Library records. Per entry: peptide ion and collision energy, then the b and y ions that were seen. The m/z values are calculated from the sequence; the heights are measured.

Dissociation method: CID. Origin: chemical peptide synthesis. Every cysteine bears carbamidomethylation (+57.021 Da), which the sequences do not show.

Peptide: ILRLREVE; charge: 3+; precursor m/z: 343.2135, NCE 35
148.060/1500 [y1],227.175/400 [b2],247.129/100 [y2],248.684/200 [b4 2+]
326.734/300 [b5 2+],383.277/100 [b3],391.256/1899 [b6 2+],401.233/3501 [y6 2+]
440.790/10000 [b7 2+],457.775/8301 [y7 2+]

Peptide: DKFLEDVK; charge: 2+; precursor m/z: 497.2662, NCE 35
147.113/300 [y1],244.129/1000 [b2],245.629/1400 [y4 2+],246.181/7002 [y2]
361.208/900 [y3],374.679/400 [b6 2+],375.705/400 [y6 2+],391.198/1200 [b3]
424.213/400 [b7 2+],439.753/3000 [y7 2+],490.251/500 [y4],504.282/300 [b4]
603.335/3999 [y5],633.324/1600 [b5],748.351/10000 [b6],750.403/8701 [y6]
847.420/1000 [b7]

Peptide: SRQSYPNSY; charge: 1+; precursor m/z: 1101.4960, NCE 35
372.199/968 [b3],383.156/323 [y3],459.231/2581 [b4],480.209/10000 [y4]
622.294/5161 [b5],643.272/1936 [y5],833.390/3547 [b7],858.363/968 [y7]
920.422/5806 [b8],1014.464/968 [y8]

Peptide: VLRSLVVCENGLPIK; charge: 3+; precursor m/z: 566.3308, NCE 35
185.134/100 [b3 2+],213.160/100 [b2],260.197/400 [y2],285.192/100 [b5 2+]
321.203/1100 [y6 2+],334.726/700 [b6 2+],357.250/8301 [y3],369.261/400 [b3]
384.261/2000 [b7 2+],385.724/300 [y7 2+],456.293/700 [b4],464.276/2800 [b8 2+]
465.739/4700 [y8 2+],470.334/1000 [y4],515.273/3899 [y9 2+],527.355/2300 [y5]
528.797/2500 [b9 2+],569.377/200 [b5],585.819/1600 [b10 2+],614.329/2000 [b11 2+]
621.350/1700 [y11 2+],641.398/3000 [y6],664.866/200 [y12 2+],668.445/6401 [b6]
670.871/10000 [b12 2+],719.398/400 [b13 2+],742.916/700 [y13 2+],767.514/4700 [b7]
770.441/3501 [y7],775.940/5601 [b14 2+],799.458/500 [y14 2+],927.544/500 [b8]
930.471/3301 [y8],1029.540/700 [y9]

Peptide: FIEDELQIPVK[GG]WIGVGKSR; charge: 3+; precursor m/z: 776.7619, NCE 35
261.160/900 [b2],262.151/200 [y2],302.182/100 [y6 2+],358.724/100 [y7 2+]
390.202/600 [b3],447.267/700 [y4],451.764/200 [y8 2+],505.229/500 [b4]
546.336/300 [y5],572.833/800 [y9 2+],603.357/2500 [y6],622.367/100 [y10 2+]
634.272/900 [b5],670.893/6602 [y11 2+],713.882/200 [b11 2+],716.441/800 [y7]
727.436/3799 [y12 2+],747.356/1100 [b6],791.465/2000 [y13 2+],806.922/100 [b12 2+]
848.007/3799 [y14 2+],863.464/200 [b13 2+],875.415/800 [b7],891.975/200 [b14 2+]
902.521/800 [y8],912.528/2100 [y15 2+],941.509/300 [b15 2+],970.020/4399 [b16 2+]
988.499/1300 [b8],1034.067/100 [b17 2+],1034.563/10000 [y17 2+],1077.583/100 [b18 2+]
1085.551/100 [b9],1091.105/800 [y18 2+],1144.659/100 [y9],1184.620/100 [b10]
1340.780/1000 [y11]

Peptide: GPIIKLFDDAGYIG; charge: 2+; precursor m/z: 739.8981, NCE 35
268.166/400 [b3],352.187/200 [y3],381.250/1200 [b4],409.208/300 [y4]
480.245/400 [y5],509.345/1500 [b5],564.308/300 [b11 2+],595.272/500 [y6]
606.319/200 [y11 2+],622.429/3101 [b6],645.840/10000 [b12 2+],702.382/5098 [b13 2+]
710.299/1000 [y7],711.387/800 [y13 2+],769.497/2400 [b7],857.368/700 [y8]
884.524/1600 [b8],970.452/700 [y9],999.551/1000 [b9],1070.588/2000 [b10]
1098.547/900 [y10],1127.609/1700 [b11],1211.631/500 [y11],1290.673/7598 [b12]

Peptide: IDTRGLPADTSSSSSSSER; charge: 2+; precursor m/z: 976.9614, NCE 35
656.373/100 [b6],862.906/10000 [y17 2+],913.386/200 [y9],939.489/1700 [b9]
1014.433/2500 [y10],1297.550/500 [y13],1467.656/200 [y15],1778.804/100 [b18]

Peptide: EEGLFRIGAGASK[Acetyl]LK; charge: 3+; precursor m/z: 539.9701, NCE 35
259.092/300 [b2],260.197/300 [y2],294.689/200 [y5 2+],323.200/700 [y6 2+]
358.719/600 [y7 2+],387.229/600 [y8 2+],429.198/100 [b4],430.302/400 [y3]
443.771/500 [y9 2+],487.259/200 [b9 2+],517.334/2000 [y4],521.822/4700 [y10 2+]
576.266/100 [b5],588.372/800 [y5],595.356/10000 [y11 2+],645.393/2900 [y6]
651.898/300 [y12 2+],680.409/2800 [y13 2+],716.430/900 [y7],732.367/200 [b6]
736.399/100 [b14 2+],744.930/100 [y14 2+],773.452/1600 [y8],886.536/300 [y9]

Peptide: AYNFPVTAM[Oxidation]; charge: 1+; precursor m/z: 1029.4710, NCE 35
338.138/400 [y3],349.151/300 [b3],496.219/1200 [b4],534.259/10000 [y5]
593.272/300 [b5],681.328/3101 [y6],692.340/3401 [b6],793.388/2700 [b7]
795.371/1600 [y7],864.425/7402 [b8]

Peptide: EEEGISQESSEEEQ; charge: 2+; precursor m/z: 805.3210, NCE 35
259.092/500 [b2],276.119/1000 [y2],388.135/1000 [b3],405.162/800 [y3]
534.204/1200 [y4],558.241/100 [b5],621.236/3101 [y5],645.273/2500 [b6]
708.268/5801 [y6],773.331/5898 [b7],837.311/3501 [y7],902.374/10000 [b8]
965.369/2600 [y8],989.406/5400 [b9],1076.438/3601 [b10],1205.480/4900 [b11]
1222.507/300 [y11],1334.523/5400 [b12],1463.566/5698 [b13]

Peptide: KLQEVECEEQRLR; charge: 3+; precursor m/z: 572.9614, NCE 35
175.119/200 [y1],242.186/200 [b2],286.685/500 [y4 2+],288.203/200 [y2]
351.206/300 [y5 2+],495.743/800 [y7 2+],560.264/700 [y8 2+],609.798/800 [y9 2+]
674.320/2200 [y10 2+],715.341/200 [b11 2+],727.398/200 [b6],738.349/3799 [y11 2+]
771.883/100 [b12 2+],794.891/10000 [y12 2+],1145.514/100 [b9]